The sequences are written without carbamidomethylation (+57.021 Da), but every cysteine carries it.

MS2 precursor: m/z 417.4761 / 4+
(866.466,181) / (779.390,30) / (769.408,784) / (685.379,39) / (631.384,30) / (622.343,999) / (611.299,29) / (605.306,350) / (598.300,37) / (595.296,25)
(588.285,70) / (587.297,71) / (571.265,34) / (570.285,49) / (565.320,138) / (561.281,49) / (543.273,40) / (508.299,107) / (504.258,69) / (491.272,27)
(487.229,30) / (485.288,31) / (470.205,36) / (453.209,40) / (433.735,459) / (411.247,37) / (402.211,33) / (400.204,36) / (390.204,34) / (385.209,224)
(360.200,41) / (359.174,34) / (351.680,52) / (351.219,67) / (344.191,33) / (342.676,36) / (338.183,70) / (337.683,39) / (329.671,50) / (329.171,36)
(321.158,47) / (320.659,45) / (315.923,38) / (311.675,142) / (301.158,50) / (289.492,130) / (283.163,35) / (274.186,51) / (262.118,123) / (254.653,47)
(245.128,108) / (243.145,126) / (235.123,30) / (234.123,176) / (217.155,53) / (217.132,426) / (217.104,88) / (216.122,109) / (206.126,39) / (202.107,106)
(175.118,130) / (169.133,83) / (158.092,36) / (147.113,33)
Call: NFNKTPVPFGGPHVR, 99%
Mods: none; Formula: C77H115N23O19; Monoisotopic mass: 1665.8740 Da; Precursor mass error: +0.8 ppm; Bond coverage: 12 of 14; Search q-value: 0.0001; Protein match: Myozenin-3 (Myoz3, Q8R4E4); Location: 187-201; Species: Mus musculus; Residues whose order the peaks leave open: N1-F2, N3-K4
Annotated peaks: y1-NH3 158.092, y1 175.118, y3 2+ 206.126, internal-PF-CO 217.132, a2 234.123, internal-NK 243.145, internal-PF 245.128, y4 2+ 254.653, b2 262.118, y2 274.186, y5 2+ 283.163, y8 3+ 289.492, y6 2+ 311.675, b6-H2O 2+ 342.676, internal-NKT 344.191, b6 2+ 351.680, y7 2+ 385.209, y3 411.247, y8 2+ 433.735, b4-NH3 487.229, y4-NH3 491.272, b4 504.258, y4 508.299, b10-NH3 2+ 543.273, y5 565.320, b5-H2O 587.297, b5 605.306, y6 622.343, y7 769.408, y8 866.466

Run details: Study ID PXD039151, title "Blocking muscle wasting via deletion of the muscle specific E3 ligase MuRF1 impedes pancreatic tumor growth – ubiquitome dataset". Species: Mus musculus. The sample: material: tibialis anterior muscle (pooled); extract: diGly (K-ε-GG) ubiquitin remnant peptide enrichment. Protease for the digest: trypsin. Acquisition: HCD on Orbitrap Fusion Lumos.